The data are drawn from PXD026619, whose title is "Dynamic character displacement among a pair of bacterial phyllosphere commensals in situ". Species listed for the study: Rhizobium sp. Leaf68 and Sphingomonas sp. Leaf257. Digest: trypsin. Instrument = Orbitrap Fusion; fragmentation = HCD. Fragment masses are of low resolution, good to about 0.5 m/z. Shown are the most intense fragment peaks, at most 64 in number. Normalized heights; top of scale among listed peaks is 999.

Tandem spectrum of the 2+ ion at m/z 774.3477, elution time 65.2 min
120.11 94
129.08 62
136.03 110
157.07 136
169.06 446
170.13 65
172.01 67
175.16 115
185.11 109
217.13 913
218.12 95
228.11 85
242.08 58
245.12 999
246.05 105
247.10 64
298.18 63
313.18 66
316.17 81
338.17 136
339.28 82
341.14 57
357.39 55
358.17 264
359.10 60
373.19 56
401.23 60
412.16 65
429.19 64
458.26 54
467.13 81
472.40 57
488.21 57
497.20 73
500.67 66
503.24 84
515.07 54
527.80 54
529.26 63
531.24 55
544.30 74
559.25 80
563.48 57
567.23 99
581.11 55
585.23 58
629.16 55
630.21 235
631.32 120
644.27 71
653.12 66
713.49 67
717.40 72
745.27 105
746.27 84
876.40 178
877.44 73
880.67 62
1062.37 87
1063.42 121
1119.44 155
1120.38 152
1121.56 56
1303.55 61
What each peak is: y1 +R (175.16), y2 +Y (338.17), y3 +E (467.13), y4 +Y (630.21), y5 +D (745.27), y6 +M (876.40), y7^2 +E (503.24), y8 +G (1062.37), y9 +G (1119.44), y11 +LA (1303.55), b2 +IM (245.12), b3 +L (358.17), b4 +A (429.19), y1-18 (157.07), b2-17 (228.11), b3-17 (341.14), b4-17 (412.16), b10-18 (1063.42), a2 (217.13), a4 (401.23), a5 (458.26), imm. Y (136.03), b3 13C (359.10), y4 13C (631.32), y6 13C (877.44)
Top candidate: IMLAGGEMDYEYR
Assignment confidence: confident
Formula: C67H102N16O22S2; Precursor mass error: +0.8 ppm; Intensity explained: 58%; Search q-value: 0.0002; Source protein: DeoR/GlpR family DNA-binding transcription regulator (N4G62_03895, A0ABU5LML8); Protein positions: 138-150; Measured neutral mass: 1546.681 Da